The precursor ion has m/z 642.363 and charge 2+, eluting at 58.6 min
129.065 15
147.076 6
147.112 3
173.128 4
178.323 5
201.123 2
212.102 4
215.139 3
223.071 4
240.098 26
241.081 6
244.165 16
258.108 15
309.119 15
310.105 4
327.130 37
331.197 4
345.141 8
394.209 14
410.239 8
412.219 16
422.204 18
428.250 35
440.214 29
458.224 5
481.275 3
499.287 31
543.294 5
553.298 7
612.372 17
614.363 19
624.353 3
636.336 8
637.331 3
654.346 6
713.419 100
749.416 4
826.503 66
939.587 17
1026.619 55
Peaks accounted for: 713.419: y7 | 826.503: y8 | 1026.619: y10 | 327.130: b3-H2O | 428.250: y4 | 499.287: y5 | 440.214: b4-H2O | 240.098: b2-H2O | 612.372: y6 | 939.587: y9 | 244.165: y2 | 258.108: b2 | 345.141: b3 | 410.239: y4-H2O | 553.298: b5-H2O | 241.081: b2-NH3 | 654.346: b6-H2O | 458.224: b4 | 173.128: internal SL-CO | 331.197: y3 | 215.139: internal IT | 147.112: y1 | 481.275: y5-H2O | 201.123: internal SL
Top hit: EQSLITLAPSPK
Est. probability: 99%
Other contenders: none in contention
Modifications: none
Calculated monoisotopic mass: 1282.7133 Da
Intensity explained: 78%

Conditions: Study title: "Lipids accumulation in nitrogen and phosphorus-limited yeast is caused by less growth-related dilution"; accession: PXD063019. Organisms in this study: Yarrowia lipolytica and Rhodotorula toruloides. Sample details: strain: IFO0880; material: cells; method: label-free data-dependent acquisition, Orbitrap Fusion Lumos. Protease used: trypsin. The experiment used HCD for fragmentation.